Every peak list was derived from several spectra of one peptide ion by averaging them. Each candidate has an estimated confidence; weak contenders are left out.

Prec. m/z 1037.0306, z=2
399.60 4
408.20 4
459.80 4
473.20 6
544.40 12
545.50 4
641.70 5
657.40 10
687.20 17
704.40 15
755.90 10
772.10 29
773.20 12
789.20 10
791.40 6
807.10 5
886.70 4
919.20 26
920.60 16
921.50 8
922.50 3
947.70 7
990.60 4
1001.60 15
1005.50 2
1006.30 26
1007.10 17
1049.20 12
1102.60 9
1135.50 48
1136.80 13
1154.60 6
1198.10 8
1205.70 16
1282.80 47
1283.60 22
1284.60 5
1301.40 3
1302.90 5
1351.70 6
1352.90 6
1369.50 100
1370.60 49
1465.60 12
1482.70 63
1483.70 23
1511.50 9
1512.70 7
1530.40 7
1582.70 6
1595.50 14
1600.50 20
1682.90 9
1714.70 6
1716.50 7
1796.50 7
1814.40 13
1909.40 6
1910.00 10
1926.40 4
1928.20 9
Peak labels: b4-H2O at 459.80; y4 at 473.20; y5 at 544.40; y5+i at 545.50; y11^2 at 641.70; y6 at 657.40; b6-NH3 at 687.20; b6 at 704.40; y7 at 772.10; y14-H2O^2 at 789.20; b7 at 791.40; y8 at 919.20; y9 at 1006.30; b9-H2O at 1049.20; y10 at 1135.50; b10 at 1154.60; y11 at 1282.80; b11 at 1301.40; y12-H2O at 1351.70; y12 at 1369.50; y12+i at 1370.60; y13-NH3 at 1465.60; y13 at 1482.70; y13+i at 1483.70; b13-H2O at 1511.50; b13-H2O+i at 1512.70; b14-H2O at 1582.70; y14 at 1595.50; b14 at 1600.50; y15 at 1682.90; b15 at 1714.70
Peptide call: FENSLLSFESFDIANVLK
Probability: 0.99
Mods: none
Chemical formula: C96H145N21O30
Calculated mass: 2072.0466 Da
Cleavages seen: 13 of 17
Protein: TATA-binding protein-associated factor mot1 (mot1, O43065)

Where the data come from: The sample originates from Schizosaccharomyces pombe. MS2 fragmentation method: CID. MS2 resolution: low (0.5 m/z tolerance).